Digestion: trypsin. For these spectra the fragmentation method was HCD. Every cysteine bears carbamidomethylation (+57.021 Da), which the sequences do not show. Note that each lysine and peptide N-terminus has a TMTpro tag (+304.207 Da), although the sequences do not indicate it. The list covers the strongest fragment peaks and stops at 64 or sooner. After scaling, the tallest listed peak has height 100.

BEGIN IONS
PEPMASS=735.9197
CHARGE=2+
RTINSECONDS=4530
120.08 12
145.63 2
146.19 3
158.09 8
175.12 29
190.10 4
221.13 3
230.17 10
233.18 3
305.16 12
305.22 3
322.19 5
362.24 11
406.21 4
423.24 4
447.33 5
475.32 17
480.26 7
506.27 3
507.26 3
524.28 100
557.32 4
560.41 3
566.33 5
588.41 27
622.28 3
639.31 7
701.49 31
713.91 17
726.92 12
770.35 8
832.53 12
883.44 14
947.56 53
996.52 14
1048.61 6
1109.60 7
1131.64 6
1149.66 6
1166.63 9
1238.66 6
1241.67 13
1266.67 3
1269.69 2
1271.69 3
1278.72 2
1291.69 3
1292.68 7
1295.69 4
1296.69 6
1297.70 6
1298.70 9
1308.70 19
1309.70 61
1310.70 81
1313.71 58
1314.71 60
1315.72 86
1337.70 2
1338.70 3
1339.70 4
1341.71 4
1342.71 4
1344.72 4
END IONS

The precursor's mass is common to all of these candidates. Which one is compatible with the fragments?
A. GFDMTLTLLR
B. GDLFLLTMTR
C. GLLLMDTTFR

GLLLMDTTFR, labeled C. How many b and y ions does each candidate match? 4 for A, 4 for B and 17 for C.

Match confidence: 99%
Fragment ions: y4 524.28; b6 947.56; b4 701.49; y1 175.12; b3 588.41; b2 475.32; y8 996.52; y7 883.44; y2-17 305.16; imm. F 120.08; parent-18^2+ 726.92; b5 832.53; b1 362.24; y6 770.35; y1-17 158.09; y9 1109.60; y5 639.31; b8 1149.66; b8-18 1131.64; b7 1048.61; y2 322.19; a2 447.33; y3 423.24; y3-17 406.21; y5-17 622.28; whole tag 305.22; y4-17 507.26; y4-18 506.27; a3 560.41; b9-18 1278.72